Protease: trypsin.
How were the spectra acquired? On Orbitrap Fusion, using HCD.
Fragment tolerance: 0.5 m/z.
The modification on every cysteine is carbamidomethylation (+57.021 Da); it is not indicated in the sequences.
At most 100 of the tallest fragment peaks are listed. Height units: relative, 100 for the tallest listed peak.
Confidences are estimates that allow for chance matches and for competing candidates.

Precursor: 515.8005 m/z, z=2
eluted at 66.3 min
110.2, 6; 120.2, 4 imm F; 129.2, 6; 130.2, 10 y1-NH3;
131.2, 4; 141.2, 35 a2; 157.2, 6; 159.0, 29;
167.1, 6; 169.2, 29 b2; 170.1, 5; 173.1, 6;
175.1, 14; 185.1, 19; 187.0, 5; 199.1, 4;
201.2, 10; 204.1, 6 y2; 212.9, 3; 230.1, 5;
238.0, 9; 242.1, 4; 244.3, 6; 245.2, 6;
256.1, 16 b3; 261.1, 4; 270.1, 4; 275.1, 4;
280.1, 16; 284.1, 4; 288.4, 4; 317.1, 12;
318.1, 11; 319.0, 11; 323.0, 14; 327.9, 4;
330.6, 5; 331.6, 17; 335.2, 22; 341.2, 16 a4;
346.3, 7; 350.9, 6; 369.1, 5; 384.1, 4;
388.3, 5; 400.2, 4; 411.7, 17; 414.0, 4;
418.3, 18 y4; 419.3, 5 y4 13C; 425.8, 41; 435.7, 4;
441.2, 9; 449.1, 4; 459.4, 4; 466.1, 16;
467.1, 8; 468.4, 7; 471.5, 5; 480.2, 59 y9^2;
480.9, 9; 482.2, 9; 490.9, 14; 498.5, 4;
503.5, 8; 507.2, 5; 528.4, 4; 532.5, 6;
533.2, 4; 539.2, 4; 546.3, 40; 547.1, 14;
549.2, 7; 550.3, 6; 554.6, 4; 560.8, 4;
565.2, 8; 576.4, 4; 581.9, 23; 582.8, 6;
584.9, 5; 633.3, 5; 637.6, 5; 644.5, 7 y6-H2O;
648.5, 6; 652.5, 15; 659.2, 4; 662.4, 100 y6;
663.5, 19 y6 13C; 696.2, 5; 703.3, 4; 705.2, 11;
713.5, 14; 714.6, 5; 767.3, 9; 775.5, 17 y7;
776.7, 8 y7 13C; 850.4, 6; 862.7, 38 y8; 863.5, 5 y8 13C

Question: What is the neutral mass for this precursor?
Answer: 1029.586 Da; that is (m/z − 1.00728) times 2.

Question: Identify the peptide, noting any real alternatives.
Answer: APSLPFTLGK [99%]

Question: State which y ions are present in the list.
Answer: y2, y4, y6, y7, y8 and y9.